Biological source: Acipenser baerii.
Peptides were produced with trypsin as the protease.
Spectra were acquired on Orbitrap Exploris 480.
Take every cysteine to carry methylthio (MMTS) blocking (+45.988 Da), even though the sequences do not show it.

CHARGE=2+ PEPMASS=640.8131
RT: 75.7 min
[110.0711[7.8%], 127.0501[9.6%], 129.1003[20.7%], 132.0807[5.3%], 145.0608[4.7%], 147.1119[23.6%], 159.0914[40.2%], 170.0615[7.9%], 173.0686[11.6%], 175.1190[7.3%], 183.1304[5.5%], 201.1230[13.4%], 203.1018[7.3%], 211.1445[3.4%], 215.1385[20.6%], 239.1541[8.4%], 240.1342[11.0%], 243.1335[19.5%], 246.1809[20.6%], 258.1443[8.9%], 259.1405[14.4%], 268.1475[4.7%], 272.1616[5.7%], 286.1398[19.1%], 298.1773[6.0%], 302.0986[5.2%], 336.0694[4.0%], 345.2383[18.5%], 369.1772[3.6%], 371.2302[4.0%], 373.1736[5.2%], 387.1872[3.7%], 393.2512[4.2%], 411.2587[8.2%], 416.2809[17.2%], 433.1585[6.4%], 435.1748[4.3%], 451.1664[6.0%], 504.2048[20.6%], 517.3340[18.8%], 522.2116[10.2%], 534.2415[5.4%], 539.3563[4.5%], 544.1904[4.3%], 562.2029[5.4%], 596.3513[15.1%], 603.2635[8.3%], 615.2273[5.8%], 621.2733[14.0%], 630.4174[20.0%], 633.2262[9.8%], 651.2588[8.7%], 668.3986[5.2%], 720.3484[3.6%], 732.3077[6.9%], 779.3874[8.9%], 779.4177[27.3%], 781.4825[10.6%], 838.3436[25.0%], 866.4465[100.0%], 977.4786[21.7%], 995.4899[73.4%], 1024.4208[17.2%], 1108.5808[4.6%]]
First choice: GDIESCLTAVVK
Chance of being right: 99%
Mods: only the fixed ones | Monoisotopic mass: 1279.6152 Da | Precursor error: -2.8 ppm | Matched intensity: 47% | Bonds covered: 8 of 11 | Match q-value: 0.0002 | Precursor neutral mass: 1279.612 Da
Explained peaks:
| m/z | ion |
|---|---|
| 145.0608 | a2 |
| 147.1119 | y1 |
| 215.1385 | int(LT) |
| 243.1335 | int(IE) |
| 246.1809 | y2 |
| 258.1443 | a3 |
| 272.1616 | int(TAV) |
| 286.1398 | b3 |
| 371.2302 | int(TAVV) |
| 435.1748 | int(CLTA) |
| 451.1664 | int(SCLT) |
| 517.3340 | y5 |
| 630.4174 | y6 |
| 779.4177 | y7 |
| 866.4465 | y8 |
| 977.4786 | y9-H2O |
| 995.4899 | y9 |
| 1108.5808 | y10 |